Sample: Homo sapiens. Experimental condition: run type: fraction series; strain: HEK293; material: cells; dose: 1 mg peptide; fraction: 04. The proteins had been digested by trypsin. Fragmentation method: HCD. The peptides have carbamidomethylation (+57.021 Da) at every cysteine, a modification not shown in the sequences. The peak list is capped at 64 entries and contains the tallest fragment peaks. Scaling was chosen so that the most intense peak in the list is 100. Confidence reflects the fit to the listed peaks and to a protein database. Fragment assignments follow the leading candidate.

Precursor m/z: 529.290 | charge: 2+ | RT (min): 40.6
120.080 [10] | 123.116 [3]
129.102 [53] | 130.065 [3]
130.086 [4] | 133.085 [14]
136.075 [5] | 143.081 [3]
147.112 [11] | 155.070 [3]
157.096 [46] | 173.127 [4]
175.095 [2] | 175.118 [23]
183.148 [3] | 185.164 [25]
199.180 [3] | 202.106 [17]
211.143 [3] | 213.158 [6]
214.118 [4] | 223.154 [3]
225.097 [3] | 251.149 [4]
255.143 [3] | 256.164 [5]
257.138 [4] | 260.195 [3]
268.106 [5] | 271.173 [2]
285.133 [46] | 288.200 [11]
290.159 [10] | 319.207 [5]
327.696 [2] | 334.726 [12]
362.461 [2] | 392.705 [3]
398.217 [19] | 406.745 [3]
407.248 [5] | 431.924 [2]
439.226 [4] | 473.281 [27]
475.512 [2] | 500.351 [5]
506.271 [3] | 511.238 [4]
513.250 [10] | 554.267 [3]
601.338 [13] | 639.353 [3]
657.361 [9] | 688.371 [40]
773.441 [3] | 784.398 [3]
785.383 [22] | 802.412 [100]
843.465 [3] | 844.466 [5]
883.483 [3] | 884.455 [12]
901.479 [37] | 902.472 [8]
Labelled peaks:
| m/z | ion |
|---|---|
| 129.102 | a1 |
| 157.096 | b1 |
| 175.118 | y1 |
| 214.118 | internal VN |
| 256.164 | b2 |
| 271.173 | y2-17 |
| 288.200 | y2 |
| 392.705 | y7-18(2+) |
| 439.226 | b4-18 |
| 473.281 | y4 |
| 601.338 | y5 |
| 688.371 | y6 |
| 784.398 | y7-18 |
| 785.383 | y7-17 |
| 802.412 | y7 |
| 884.455 | y8-17 |
| 901.479 | y8 |
Putative peptide: [Carbamyl]-LVNSQGQLR (99%)
Bonds covered: 7 of 8
From protein: Haloacid dehalogenase-like hydrolase domain-containing 5 (HDHD5, Q9BXW7)
Residues: 74-82
Protein's organism: Homo sapiens
Measured neutral mass: 1056.565 Da